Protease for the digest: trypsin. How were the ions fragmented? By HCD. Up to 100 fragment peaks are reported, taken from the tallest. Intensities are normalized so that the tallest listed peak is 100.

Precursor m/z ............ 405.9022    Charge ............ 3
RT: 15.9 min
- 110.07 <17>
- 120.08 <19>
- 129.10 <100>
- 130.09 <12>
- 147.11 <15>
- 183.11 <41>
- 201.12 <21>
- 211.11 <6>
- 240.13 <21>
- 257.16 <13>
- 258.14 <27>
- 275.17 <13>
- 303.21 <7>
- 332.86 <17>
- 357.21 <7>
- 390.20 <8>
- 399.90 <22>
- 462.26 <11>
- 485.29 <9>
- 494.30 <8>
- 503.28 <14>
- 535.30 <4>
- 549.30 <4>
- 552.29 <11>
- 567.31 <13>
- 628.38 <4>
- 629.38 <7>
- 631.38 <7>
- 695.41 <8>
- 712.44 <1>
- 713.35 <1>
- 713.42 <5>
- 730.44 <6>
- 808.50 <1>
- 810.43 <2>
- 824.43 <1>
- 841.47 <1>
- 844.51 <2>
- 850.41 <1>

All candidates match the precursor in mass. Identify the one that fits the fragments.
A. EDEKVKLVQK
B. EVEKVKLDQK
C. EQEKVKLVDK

B - EVEKVKLDQK. Ion matches (b and y): 3 for A, 10 for B and 2 for C.

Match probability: 99%
Marked peaks: y1 = 147.11, y2 = 275.17, y3 = 390.20, y4 = 503.28, y5 = 631.38, y6 = 730.44, y8²⁺ = 494.30, b6 = 713.42, b6²⁺ = 357.21, b9²⁺ = 535.30, y1-H2O = 129.10, y1-NH3 = 130.09, y2-H2O = 257.16, y2-NH3 = 258.14, y6-H2O = 712.44, y8-H2O²⁺ = 485.29, b2-H2O = 211.11, b5-H2O = 567.31, b6-H2O = 695.41, b7-H2O = 808.50, b8-H2O²⁺ = 462.26, a2 = 201.12, prec-H2O³⁺ = 399.90